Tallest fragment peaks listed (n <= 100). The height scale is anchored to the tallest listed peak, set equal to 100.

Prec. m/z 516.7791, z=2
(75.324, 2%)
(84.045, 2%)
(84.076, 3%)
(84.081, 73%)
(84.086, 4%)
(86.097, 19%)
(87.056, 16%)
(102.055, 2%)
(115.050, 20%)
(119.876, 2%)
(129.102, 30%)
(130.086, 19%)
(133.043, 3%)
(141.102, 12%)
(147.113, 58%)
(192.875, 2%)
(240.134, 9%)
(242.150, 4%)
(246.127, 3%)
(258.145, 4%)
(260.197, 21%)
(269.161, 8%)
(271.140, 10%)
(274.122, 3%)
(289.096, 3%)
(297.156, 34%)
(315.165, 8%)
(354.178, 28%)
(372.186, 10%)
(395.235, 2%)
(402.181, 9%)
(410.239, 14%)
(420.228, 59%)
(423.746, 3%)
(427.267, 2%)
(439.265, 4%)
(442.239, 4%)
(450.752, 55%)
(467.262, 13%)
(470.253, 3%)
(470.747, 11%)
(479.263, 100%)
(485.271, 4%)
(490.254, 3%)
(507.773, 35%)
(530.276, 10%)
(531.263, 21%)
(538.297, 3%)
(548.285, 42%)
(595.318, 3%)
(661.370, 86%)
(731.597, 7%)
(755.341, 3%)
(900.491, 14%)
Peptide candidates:
- EK[GG]LQC[Carbamidomethyl]LK	99%
Mods: a diglycine remnant of ubiquitin on K2 and carbamidomethylation on C5
Elemental formula: C43H77N13O14S
Theoretical neutral mass: 1031.5434 Da
Matched intensity: 61%
Bonds covered: 5 of 6
From protein: Sodium- and chloride-dependent taurine transporter (Slc6a6, O35316)
Species: Mus musculus
Measured neutral mass: 1031.544 Da
Order not shown by the fragments: E1-K2
Labelled peaks:
m/z 84.045: immonium E-H2O
m/z 84.081: immonium K-NH3
m/z 86.097: immonium L/I
m/z 102.055: a1+
m/z 129.102: y1-H2O+
m/z 130.086: y1-NH3+
m/z 133.043: immonium C(cam)
m/z 147.113: y1+
m/z 242.150: internal-LQ
m/z 246.127: internal-C[Carbamidomethyl]L-CO
m/z 260.197: y2+
m/z 274.122: internal-C[Carbamidomethyl]L
m/z 289.096: internal-QC[Carbamidomethyl]
m/z 354.178: b2-H2O+
m/z 372.186: b2+
m/z 402.181: internal-LQC[Carbamidomethyl]
m/z 420.228: y3+
m/z 467.262: b3-H2O+
m/z 485.271: b3+
m/z 507.773: prec-H2O++
m/z 530.276: y4-H2O+
m/z 531.263: y4-NH3+
m/z 548.285: y4+
m/z 595.318: b4-H2O+
m/z 661.370: y5+

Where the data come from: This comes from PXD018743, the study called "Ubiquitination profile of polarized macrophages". Source species: Mus musculus. Enzymatic digestion was performed using trypsin. Note that the data were acquired on Q Exactive with HCD fragmentation.